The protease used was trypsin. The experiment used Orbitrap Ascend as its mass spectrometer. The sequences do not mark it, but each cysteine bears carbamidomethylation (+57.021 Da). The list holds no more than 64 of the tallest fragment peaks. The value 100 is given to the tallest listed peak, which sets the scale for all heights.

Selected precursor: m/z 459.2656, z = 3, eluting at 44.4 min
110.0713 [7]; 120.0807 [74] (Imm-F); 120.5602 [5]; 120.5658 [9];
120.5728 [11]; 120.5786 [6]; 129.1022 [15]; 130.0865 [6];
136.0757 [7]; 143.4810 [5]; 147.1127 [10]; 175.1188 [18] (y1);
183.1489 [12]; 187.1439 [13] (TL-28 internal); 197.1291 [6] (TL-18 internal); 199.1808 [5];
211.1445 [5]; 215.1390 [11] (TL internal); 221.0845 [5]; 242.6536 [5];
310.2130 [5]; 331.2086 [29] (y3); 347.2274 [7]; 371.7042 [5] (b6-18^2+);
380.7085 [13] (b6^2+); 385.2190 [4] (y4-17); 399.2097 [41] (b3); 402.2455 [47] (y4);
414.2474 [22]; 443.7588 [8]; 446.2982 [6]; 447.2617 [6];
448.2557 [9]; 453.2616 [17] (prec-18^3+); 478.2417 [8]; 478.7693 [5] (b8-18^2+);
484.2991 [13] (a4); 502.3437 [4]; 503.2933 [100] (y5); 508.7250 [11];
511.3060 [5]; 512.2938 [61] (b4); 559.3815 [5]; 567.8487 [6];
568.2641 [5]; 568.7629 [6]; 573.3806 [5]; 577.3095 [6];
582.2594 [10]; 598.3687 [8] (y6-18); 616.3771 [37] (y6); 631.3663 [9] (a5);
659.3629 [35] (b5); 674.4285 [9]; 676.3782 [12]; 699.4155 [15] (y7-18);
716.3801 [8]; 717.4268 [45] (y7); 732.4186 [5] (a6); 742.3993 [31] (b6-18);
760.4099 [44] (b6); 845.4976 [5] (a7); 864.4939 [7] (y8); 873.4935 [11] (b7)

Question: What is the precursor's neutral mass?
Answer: 1374.775 Da [(m/z − 1.00728) × 3].

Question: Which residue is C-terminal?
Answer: R, arginine.

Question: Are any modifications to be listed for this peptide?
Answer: No, there is none to report.

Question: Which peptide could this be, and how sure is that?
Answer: RQNLFTLTAGVR
Estimated confidence: almost certain
Could also be: -

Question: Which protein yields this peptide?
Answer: Condensin complex subunit 1 (dpy-28, Q9U2M1), residues 541 to 552.

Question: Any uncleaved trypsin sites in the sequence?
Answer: Total missed: 1 (after R1).